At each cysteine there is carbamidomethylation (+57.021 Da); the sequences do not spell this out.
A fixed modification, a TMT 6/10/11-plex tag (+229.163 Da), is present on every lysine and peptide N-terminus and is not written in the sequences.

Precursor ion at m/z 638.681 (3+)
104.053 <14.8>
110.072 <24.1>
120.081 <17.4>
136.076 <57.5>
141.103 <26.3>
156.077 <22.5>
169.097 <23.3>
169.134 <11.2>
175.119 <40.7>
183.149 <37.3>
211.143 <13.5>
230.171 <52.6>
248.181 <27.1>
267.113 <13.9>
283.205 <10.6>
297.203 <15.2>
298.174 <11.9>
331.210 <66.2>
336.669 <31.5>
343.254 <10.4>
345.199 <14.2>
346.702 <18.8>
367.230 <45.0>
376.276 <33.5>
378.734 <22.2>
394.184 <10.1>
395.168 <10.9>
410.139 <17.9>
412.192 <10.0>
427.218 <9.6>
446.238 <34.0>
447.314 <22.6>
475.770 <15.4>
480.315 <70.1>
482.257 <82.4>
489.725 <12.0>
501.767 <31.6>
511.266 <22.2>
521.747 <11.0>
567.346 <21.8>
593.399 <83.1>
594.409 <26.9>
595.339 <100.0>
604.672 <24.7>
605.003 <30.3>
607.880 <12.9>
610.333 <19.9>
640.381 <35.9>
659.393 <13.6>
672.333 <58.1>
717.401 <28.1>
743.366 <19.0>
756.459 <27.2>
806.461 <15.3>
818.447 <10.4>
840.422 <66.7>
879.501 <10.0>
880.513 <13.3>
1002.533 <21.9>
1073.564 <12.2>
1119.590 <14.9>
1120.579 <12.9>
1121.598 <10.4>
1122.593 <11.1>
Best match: DHIPITDSPVVVQQH (confident, 99%)
Mods: only the fixed ones
Formula: C82[13C]4H137N22[15N]O26
Calculated monoisotopic mass: 1913.0210 Da
Explained intensity: 27%
Backbone bonds with an ion: 9 of 14
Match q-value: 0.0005
Source protein: Nuclear pore complex protein Nup155 (Nup155, P37199)
Residues: 478-492
Protein's organism: Rattus norvegicus
Observed mass: 1913.021 Da
Specificity: one end was not made by the enzyme
Residues whose order the peaks leave open: I5-S8, P9-V10
Peak assignments: b3 595.339 | b2 482.257 | intact tag 230.171 | Imm-H 110.072 | y1 156.077 | y4 511.266 | a3 567.346 | y5 610.333 | b4 2+ 346.702 | y7 806.461 | b1 345.199 | y2-NH3 267.113 | b3 2+ 298.174 | y3-NH3 395.168 | y3-H2O 394.184 | y3 412.192 | internal PITD 427.218

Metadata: The analysed material came from Rattus norvegicus. The sample: material: adenohypophysis; multiplexed conditions: negative control and GnRH (gonadorelin) treated. Proteolysis was carried out with trypsin. For these measurements the instrument was Q Exactive HF and fragmentation was done by HCD.